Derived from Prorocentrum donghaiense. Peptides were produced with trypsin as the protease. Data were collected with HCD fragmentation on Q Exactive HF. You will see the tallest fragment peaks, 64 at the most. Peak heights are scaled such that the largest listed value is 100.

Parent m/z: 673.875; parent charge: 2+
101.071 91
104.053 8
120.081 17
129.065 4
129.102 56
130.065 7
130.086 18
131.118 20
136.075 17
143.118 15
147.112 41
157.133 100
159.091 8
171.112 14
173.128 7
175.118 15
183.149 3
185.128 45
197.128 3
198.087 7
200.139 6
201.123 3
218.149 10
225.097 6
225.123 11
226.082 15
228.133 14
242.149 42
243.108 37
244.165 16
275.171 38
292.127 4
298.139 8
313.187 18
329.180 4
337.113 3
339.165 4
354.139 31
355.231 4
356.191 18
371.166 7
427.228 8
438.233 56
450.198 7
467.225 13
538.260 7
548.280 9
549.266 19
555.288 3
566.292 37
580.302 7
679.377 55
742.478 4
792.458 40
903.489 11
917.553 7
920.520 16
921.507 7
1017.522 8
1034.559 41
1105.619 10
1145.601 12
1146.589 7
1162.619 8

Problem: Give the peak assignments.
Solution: 101.071 Q immonium, 129.065 GA internal, 129.102 y1-H2O, 130.086 y1-NH3, 136.075 Y immonium, 147.112 y1, 157.133 a2, 185.128 b2, 200.139 y2-H2O, 201.123 y2-NH3, 218.149 y2, 242.149 LQ internal, 243.108 QN internal, 275.171 y3, 292.127 QY internal, 313.187 b3, 355.231 QLL internal, 356.191 LQN internal, 371.166 QNQ internal, 427.228 b4, 438.233 y4, 538.260 b5-NH3, 549.266 y5-NH3, 555.288 b5, 566.292 y5, 679.377 y6, 792.458 y7, 903.489 y8-NH3, 920.520 y8, 1034.559 y9, 1145.601 y10-NH3, 1162.619 y10

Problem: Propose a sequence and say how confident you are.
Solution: ALQNQLLQYGAK - high

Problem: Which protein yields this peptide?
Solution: Alpha-soluble NSF attachment protein (PCOR1329_LOCUS26040, A0ABN9S4Z8, Prorocentrum cordatum), residues 181 to 192.

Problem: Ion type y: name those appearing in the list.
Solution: y1, y2, y3, y4, y5, y6, y7, y8, y9 and y10.